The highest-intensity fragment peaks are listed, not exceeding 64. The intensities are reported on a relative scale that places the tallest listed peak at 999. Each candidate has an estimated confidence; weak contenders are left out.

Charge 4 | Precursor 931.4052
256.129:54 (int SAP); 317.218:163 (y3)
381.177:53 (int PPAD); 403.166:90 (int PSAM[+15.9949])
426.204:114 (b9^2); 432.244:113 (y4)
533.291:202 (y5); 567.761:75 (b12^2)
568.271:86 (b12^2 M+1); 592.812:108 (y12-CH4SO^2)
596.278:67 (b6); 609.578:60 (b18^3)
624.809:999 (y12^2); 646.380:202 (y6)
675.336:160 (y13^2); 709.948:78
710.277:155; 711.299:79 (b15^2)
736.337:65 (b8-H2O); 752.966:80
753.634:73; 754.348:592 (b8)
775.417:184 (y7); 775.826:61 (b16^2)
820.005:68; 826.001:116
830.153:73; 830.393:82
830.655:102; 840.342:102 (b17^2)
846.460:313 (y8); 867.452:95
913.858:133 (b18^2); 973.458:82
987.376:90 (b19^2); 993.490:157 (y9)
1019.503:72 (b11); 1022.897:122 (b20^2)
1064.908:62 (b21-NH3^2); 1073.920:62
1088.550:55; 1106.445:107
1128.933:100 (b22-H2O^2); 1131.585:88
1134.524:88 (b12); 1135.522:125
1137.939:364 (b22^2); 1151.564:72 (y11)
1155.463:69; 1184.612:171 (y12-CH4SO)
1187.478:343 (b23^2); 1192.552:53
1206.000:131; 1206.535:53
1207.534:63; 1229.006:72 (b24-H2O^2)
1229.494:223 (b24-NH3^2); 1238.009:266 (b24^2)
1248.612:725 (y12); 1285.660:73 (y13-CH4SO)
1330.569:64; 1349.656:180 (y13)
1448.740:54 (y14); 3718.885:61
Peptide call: KGADHSSAPPADGDDEEM[+15.9949]M[+15.9949]ATEVTPSAM[+15.9949]AELTDLGK
Certainty: confident
Could also be: none
Formula: C150H240N40O64S3; Mass error: -0.0 ppm; Intensity explained: 79%; Bond coverage: 22 of 35; From protein: Exportin-5 (XPO5, Q9HAV4); Position in protein: 981-1016; Organism: Homo sapiens; Precursor neutral mass: 3721.592 Da; Order not fixed by the main ion series: K1-S6, S7-A8, P10-A11, G13-D15, T21-E22, S26-A27, L34-K36

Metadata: Sampled organism(s): Homo sapiens. Acquisition was done on Q Exactive.